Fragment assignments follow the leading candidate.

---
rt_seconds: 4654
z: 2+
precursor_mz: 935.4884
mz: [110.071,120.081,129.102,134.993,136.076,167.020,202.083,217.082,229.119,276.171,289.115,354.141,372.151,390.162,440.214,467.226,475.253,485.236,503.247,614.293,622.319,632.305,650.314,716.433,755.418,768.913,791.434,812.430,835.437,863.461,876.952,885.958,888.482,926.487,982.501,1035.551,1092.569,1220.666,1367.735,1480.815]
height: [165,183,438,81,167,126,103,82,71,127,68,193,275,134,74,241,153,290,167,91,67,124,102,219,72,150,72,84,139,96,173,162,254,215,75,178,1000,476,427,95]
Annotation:
716.433 y6
888.482 y8
1035.551 y9
1092.569 y10
1220.666 y11
1367.735 y12
1480.815 y13
791.434 y14 2+
863.461 y16 2+
202.083 b3
289.115 b4
390.162 b5
503.247 b6
650.314 b7
835.437 b9
982.501 b10
768.913 b15 2+
812.430 b16 2+
876.952 b17 2+
229.119 y2-H2O
372.151 b5-H2O
485.236 b6-H2O
632.305 b7-H2O
475.253 a6
622.319 a7
926.487 precursor-H2O 2+
217.082 int SE
276.171 int FK
120.081 imm(F)
Sequence: SGGSTLFKGFGDRLLSEV
P(correct): 99%
PTMs: none
Chemical formula: C83H132N22O27
Intensity explained: 76%
Bond coverage: 13 of 17
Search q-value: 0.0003

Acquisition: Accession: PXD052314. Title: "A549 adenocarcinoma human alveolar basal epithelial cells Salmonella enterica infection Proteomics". Organisms in this study: Escherichia coli and Homo sapiens. Conditions of this sample: strain: A549; material: cells. These peptides were analyzed without prior protease digestion. Instrument = Orbitrap Exploris 480; fragmentation = HCD.